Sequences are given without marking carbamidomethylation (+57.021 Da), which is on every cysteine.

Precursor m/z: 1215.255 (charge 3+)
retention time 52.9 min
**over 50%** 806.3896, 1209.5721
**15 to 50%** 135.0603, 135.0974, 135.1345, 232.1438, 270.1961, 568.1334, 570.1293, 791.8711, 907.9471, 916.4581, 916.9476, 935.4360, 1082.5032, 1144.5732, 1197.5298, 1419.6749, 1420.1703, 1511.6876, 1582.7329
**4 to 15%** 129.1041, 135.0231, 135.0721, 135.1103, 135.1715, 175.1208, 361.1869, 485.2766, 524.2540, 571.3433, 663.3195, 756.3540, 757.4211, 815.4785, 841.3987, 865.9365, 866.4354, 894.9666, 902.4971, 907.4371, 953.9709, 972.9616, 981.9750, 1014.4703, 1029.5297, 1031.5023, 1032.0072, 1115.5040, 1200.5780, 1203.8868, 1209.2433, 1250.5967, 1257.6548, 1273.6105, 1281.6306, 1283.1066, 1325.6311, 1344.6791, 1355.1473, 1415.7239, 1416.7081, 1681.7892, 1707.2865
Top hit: RLPGFWGGSADLSASNNTMVAGEKDFEPGQYEGR
How sure: confident, 99%
PTMs: none; Calculated monoisotopic mass: 3642.6798 Da; Explained intensity: 69%; Backbone bonds with an ion: 23 of 33; Protein match: Transketolase (tkt, A0AAW9JZU0); Measured neutral mass: 3642.743 Da
Fragment ions: {"y(1)": 175.1208, "y(2)": 232.1438, "y(3)": 361.1869, "y(4)": 524.2540, "y(7)": 806.3896, "y(8)": 935.4360, "y(9)": 1082.5032, "y(10)": 1197.5298, "y(11)": 1325.6311, "y(11)++": 663.3195, "y(13)": 1511.6876, "y(13)++": 756.3540, "y(14)": 1582.7329, "y(14)++": 791.8711, "y(15)": 1681.7892, "y(15)++": 841.3987, "y(18)++": 1014.4703, "y(23)++": 1250.5967, "b(2)": 270.1961, "b(5)": 571.3433, "b(6)": 757.4211, "b(10)": 1029.5297, "b(11)": 1144.5732, "b(12)": 1257.6548, "b(13)": 1344.6791, "b(14)": 1415.7239, "b(17)++": 865.9365, "b(18)++": 916.4581, "b(19)++": 981.9750, "b(20)++": 1031.5023, "b(25)++": 1281.6306, "b(26)++": 1355.1473, "b(27)++": 1419.6749, "b(18)-H2O++": 907.4371, "b(18)-NH3++": 907.9471, "b(19)-H2O++": 972.9616, "precursor-H2O+++": 1209.2433, "precursor-NH3+++": 1209.5721, "b(17)++ 13C": 866.4354, "b(20)++ 13C": 1032.0072, "b(27)++ 13C": 1420.1703}

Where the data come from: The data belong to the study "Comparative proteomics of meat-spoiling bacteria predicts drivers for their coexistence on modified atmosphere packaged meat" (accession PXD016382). The sample: material: bacterial cells; medium: meat simulation medium; time: exponential growth phase. The enzyme used for digestion was trypsin. Spectra from Q Exactive HF-X, fragmentation method HCD.